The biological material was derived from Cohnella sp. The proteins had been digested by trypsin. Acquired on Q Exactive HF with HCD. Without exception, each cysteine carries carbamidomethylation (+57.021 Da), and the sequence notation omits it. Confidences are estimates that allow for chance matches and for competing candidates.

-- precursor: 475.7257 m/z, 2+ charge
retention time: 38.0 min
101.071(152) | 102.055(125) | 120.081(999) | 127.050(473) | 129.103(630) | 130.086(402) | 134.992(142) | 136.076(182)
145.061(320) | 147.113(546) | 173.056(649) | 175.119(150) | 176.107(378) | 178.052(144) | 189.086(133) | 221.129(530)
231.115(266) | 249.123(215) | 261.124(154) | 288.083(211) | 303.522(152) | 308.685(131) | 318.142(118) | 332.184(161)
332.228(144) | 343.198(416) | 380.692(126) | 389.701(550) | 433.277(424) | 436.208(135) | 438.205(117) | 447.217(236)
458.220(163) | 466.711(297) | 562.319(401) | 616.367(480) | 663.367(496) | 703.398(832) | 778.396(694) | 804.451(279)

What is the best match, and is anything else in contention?
GDDTETGKK
Assignment confidence: almost certain
Other contenders: nothing close

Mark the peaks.
ion	m/z
y7	778.396
b2	173.056
y1-H2O	129.103
y7²⁺	389.701
y1	147.113
y6	663.367
y4	433.277
y1-NH3	130.086
y5	562.319
a2	145.061
y8²⁺	447.217
b3	288.083
y6²⁺	332.184
y3	332.228
y7-H2O²⁺	380.692
imm E	102.055
y8-H2O²⁺	438.205

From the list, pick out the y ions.
y1, y3, y4, y5, y6, y7 and y8.

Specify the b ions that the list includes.
b2 and b3.

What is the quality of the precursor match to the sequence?
A theoretical m/z of 475.7249 puts the error at +1.7 ppm.

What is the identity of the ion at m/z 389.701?
What appears at m/z 389.701 is y7²⁺, namely the last 7 residues (DTETGKK), charge 2+.